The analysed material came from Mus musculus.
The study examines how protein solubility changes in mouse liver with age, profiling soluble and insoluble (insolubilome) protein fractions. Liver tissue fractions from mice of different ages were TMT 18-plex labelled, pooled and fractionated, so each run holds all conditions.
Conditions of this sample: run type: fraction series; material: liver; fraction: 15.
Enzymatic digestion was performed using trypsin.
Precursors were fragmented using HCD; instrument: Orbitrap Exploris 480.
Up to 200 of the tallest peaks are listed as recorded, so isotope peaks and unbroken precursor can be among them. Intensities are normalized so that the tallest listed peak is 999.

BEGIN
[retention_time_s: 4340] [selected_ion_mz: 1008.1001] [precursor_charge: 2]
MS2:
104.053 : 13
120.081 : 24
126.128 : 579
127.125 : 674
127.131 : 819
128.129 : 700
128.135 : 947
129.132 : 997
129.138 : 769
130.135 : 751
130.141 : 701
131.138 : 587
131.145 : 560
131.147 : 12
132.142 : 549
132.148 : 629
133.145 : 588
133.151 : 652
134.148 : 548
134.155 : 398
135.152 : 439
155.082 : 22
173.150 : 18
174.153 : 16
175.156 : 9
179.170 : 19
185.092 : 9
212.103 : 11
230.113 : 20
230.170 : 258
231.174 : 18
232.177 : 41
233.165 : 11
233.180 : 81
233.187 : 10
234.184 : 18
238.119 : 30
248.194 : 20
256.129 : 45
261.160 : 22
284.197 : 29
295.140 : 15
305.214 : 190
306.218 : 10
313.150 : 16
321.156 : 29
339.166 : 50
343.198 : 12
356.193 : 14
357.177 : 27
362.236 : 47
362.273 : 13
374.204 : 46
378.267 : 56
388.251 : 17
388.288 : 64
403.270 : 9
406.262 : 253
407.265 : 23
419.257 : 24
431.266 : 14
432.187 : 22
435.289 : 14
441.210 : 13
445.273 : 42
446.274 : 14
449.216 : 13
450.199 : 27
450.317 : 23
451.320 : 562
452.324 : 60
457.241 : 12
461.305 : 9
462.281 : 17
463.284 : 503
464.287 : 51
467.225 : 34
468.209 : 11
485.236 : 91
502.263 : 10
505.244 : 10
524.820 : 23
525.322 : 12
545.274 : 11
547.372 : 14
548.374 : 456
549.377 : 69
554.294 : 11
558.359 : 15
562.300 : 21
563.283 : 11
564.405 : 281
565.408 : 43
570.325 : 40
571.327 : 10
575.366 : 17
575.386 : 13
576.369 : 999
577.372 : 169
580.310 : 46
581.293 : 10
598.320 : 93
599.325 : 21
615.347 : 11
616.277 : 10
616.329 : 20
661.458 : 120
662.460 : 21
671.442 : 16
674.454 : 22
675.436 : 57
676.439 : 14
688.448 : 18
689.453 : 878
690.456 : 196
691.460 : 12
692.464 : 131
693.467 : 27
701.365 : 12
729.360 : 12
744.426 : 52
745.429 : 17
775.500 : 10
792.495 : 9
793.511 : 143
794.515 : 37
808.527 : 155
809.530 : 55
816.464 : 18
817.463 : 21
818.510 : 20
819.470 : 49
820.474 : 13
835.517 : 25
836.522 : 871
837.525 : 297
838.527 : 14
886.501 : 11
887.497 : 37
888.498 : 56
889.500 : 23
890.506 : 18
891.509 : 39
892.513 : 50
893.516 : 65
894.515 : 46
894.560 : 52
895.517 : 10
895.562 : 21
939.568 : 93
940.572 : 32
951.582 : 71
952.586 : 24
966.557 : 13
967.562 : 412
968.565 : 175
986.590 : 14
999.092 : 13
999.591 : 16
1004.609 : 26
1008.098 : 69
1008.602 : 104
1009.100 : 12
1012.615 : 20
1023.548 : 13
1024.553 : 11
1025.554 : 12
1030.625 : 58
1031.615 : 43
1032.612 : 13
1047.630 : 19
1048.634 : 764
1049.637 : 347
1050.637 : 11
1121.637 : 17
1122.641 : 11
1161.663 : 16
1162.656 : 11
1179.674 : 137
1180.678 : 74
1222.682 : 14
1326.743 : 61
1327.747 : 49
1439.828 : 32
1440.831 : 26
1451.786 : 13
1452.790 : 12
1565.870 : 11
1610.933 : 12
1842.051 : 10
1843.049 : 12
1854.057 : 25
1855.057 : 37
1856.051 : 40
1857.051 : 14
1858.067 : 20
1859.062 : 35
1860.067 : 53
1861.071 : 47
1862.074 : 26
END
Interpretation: [TMTpro]-TGIIFMPGTTQLK[TMTpro] 99%
Modified residues: a TMTpro tag on the N-terminus and a TMTpro tag on K13 | Mass error: +3.7 ppm | Observed mass: 2014.186 Da | Order not fixed by the main ion series: none
Marked peaks: imm. M = 104.05; imm. F = 120.08; tag reporter = 126.13; tag reporter = 127.13; tag reporter = 127.13; tag reporter = 128.13; tag reporter = 128.14; tag reporter = 129.13; tag reporter = 129.14; tag reporter = 130.14; tag reporter = 130.14; tag reporter = 131.14; tag reporter = 131.15; tag reporter = 131.15; tag reporter = 132.14; tag reporter = 132.15; tag reporter = 133.15; tag reporter = 133.15; tag reporter = 134.15; tag reporter = 134.16; tag reporter = 135.15; int. PG = 155.08; int. TQ-H2O = 212.10; int. TQ = 230.11; int. IF-CO = 233.17; int. PGT-H2O = 238.12; int. PGT = 256.13; int. IF = 261.16; int. GII = 284.20; intact tag = 305.21; intact tag iso1 = 306.22; int. TQL = 343.20; int. PGTT = 357.18; a1 = 378.27; b1 = 406.26; b1 iso1 = 407.27; int. GIIF = 431.27; a2 = 435.29; b2-H2O = 445.27; b2-H2O iso1 = 446.27; y1 = 451.32; y1 iso1 = 452.32; b2 = 463.28; b2 iso1 = 464.29; int. PGTTQ = 485.24; y7^2 = 524.82; y7^2 iso1 = 525.32; a3 = 548.37; a3 iso1 = 549.38; b3-H2O = 558.36; y2 = 564.41; y2 iso1 = 565.41; b3 = 576.37; b3 iso1 = 577.37; int. PGTTQL = 598.32; int. PGTTQL iso1 = 599.33; a4 = 661.46; a4 iso1 = 662.46; b4-H2O = 671.44; y3-H2O = 674.45; y3-NH3 = 675.44; y3-NH3 iso1 = 676.44; b4 = 689.45; b4 iso1 = 690.46; b4 iso2 = 691.46; y3 = 692.46; y3 iso1 = 693.47; y4-H2O = 775.50; y4 = 793.51; y4 iso1 = 794.52; a5 = 808.53; a5 iso1 = 809.53; b5-H2O = 818.51; b5 = 836.52; b5 iso1 = 837.53; b5 iso2 = 838.53; y5 = 894.56; y5 iso1 = 895.56; a6 = 939.57; a6 iso1 = 940.57; y6 = 951.58; y6 iso1 = 952.59; b6 = 967.56; b6 iso1 = 968.57; precursor-H2O^2 = 999.09; precursor-H2O^2 iso1 = 999.59; precursor^2 = 1008.10; precursor^2 iso1 = 1008.60; precursor^2 iso2 = 1009.10; y7-H2O = 1030.63; y7-NH3 = 1031.62; y7-NH3 iso1 = 1032.61; y7 = 1048.63; y7 iso1 = 1049.64; y7 iso2 = 1050.64; b8 = 1121.64; b8 iso1 = 1122.64; y8-H2O = 1161.66; y8 = 1179.67; y8 iso1 = 1180.68; b9 = 1222.68; y9 = 1326.74; y9 iso1 = 1327.75; y10 = 1439.83; y10 iso1 = 1440.83; b11 = 1451.79; b11 iso1 = 1452.79